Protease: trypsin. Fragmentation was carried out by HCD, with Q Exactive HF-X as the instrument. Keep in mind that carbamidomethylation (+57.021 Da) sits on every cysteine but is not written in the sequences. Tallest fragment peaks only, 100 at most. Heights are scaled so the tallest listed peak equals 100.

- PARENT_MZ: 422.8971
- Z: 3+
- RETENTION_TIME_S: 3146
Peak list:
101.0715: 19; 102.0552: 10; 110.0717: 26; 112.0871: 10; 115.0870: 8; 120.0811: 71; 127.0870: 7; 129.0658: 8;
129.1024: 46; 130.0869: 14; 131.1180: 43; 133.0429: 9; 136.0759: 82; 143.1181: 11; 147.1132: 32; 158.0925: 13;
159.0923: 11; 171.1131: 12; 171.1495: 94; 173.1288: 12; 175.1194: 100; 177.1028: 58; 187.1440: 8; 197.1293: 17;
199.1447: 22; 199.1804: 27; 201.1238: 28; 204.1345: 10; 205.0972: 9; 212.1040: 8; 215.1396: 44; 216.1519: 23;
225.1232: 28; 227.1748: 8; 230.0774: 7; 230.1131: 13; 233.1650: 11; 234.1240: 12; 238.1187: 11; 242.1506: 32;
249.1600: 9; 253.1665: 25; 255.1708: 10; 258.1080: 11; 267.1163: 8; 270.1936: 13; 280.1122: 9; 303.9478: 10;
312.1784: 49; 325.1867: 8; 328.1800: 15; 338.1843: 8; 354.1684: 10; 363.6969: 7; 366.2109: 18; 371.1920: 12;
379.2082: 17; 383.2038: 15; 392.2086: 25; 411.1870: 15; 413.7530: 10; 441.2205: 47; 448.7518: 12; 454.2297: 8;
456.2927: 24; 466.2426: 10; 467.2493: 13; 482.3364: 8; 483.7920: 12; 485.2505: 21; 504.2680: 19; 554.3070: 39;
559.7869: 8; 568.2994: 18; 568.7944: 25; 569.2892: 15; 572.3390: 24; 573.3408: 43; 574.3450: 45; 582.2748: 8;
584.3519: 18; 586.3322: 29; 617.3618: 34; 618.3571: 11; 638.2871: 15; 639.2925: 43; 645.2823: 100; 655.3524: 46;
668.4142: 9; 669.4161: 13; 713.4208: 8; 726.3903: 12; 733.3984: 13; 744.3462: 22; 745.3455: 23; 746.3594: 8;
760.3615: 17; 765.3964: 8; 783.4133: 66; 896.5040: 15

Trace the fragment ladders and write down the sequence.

The precursor appears at m/z 422.8971 with charge 3+; its neutral mass is 1265.669 Da.

y series | from C-terminus | start H2O + H+ (19.018):
y1 175.1194: +156.1016 = R
y2 312.1784: +137.0590 = H
y3 441.2205: +129.0421 = E
y4 554.3070: +113.0865 = L/I
y5 655.3524: +101.0454 = T
y6 726.3903: +71.0379 = A
y7 783.4133: +57.0230 = G
y8 896.5040: +113.0907 = L/I
Gap from the last y ion to MH+: 370.17 = residues not identified by this step

We read the b series from the N-terminus, starting from a proton (1.007):
b2 242.1506: +241.1433 = a gap consistent with L/I + Q
b3 371.1920: +129.0414 = E

Partial sequence: {241.1433}ELGATLEHR. Each L may be isoleucine.

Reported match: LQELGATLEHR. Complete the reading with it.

The gap of 241.1433 is LQ, calculated 241.143.
The peptide's calculated mass is 1265.673 Da.

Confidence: confident
Peaks accounted for: y1+ at 175.1194, y2+ at 312.1784, y3+ at 441.2205, y4+ at 554.3070, y5+ at 655.3524, y5++ at 328.1800, y6+ at 726.3903, y6++ at 363.6969, y7+ at 783.4133, y7++ at 392.2086, y8+ at 896.5040, y8++ at 448.7518, b2+ at 242.1506, b3+ at 371.1920, y1-NH3+ at 158.0925, y7-H2O+ at 765.3964, y7-H2O++ at 383.2038, y9-H2O++ at 504.2680, y10-H2O++ at 568.2994, y10-NH3++ at 568.7944, b2-NH3+ at 225.1232, b3-NH3+ at 354.1684, b4-NH3+ at 467.2493, int. GAT-H2O at 212.1040, int. GAT at 230.1131, Imm-Q at 101.0715, Imm-E at 102.0552, Imm-H at 110.0717, Imm-R-NH3 at 112.0871